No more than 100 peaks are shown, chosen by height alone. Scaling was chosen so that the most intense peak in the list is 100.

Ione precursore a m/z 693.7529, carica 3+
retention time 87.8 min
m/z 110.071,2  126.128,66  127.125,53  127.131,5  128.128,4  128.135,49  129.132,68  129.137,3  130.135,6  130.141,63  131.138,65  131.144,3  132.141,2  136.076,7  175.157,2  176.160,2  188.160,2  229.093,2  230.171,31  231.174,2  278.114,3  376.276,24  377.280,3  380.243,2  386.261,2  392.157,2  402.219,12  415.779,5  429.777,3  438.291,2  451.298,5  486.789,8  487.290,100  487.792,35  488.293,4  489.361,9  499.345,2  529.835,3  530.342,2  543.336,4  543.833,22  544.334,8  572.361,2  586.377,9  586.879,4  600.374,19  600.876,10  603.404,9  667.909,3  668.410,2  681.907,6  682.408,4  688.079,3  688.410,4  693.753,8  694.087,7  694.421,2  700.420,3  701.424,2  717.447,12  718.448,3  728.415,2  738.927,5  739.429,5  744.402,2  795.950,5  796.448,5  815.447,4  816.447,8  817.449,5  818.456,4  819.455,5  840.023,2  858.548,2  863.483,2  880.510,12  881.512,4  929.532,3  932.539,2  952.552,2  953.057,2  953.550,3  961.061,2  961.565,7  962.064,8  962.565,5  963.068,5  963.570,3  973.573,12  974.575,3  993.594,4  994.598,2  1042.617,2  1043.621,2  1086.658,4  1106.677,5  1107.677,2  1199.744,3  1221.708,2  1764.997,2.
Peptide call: [TMT6plex]-GDK[TMT6plex]VDILYNNIK[TMT6plex]
Confidence: 99%
Runners-up: n/a
Modifications: a TMT 6/10/11-plex tag on the N-terminus, a TMT 6/10/11-plex tag on K3 and a TMT 6/10/11-plex tag on K12; Molecular formula: C86[13C]12H162N19[15N]3O26; Calculated monoisotopic mass: 2078.2344 Da; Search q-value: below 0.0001; From protein: FACT complex subunit SPT16 (SUPT16H, Q9Y5B9); Stretches of unproven order: G1-D2
What each peak is:
y_1 376.276
y_2 489.361
y_3 603.404
y_4 717.447
y_5 880.510
y_6 993.594
y_7 1106.677
y_8 1221.708
b_2 402.219
b_3^2 380.243
b_4 858.548
b_4^2 429.777
b_5 973.573
b_5^2 487.290
b_6 1086.658
b_6^2 543.833
b_7 1199.744
b_7^2 600.374
b_8^2 681.907
b_9^2 738.927
b_10^2 795.950
y_3-NH3 586.377
y_4-NH3 700.420
y_5-NH3 863.483
p-NH3^3 688.079
p^3 693.753
internal NN 229.093
internal YN 278.114
internal YNN 392.157
internal DK[TMT6plex]V 572.361
imm Y 136.076
tag ion 230.171
reporter 126.128
reporter 127.125
reporter 127.131
reporter 128.128
reporter 128.135
reporter 129.132
reporter 129.137
reporter 130.135
reporter 130.141
reporter 131.138
reporter 131.144
reporter M+1 132.141
tag ion M+1 231.174
y_1 M+1 377.280
b_5^2 M+1 487.792
b_5^2 M+2 488.293
b_6^2 M+1 544.334
b_7^2 M+1 600.876
b_8^2 M+1 682.408
p-NH3^3 M+1 688.410
p^3 M+1 694.087
p^3 M+2 694.421
y_4-NH3 M+1 701.424
y_4 M+1 718.448
b_9^2 M+1 739.429
b_10^2 M+1 796.448
y_5 M+1 881.512
b_5 M+1 974.575
y_6 M+1 994.598
y_7 M+1 1107.677

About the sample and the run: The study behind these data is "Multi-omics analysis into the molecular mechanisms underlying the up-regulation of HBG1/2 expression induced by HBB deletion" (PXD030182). This sample is of Homo sapiens origin. Experimental condition: strain: HUDEP2; material: cells; mixed conditions: wild type and HBB knockout. Protein cleavage by trypsin. Instrument used: LTQ Orbitrap. Fragmentation used: HCD.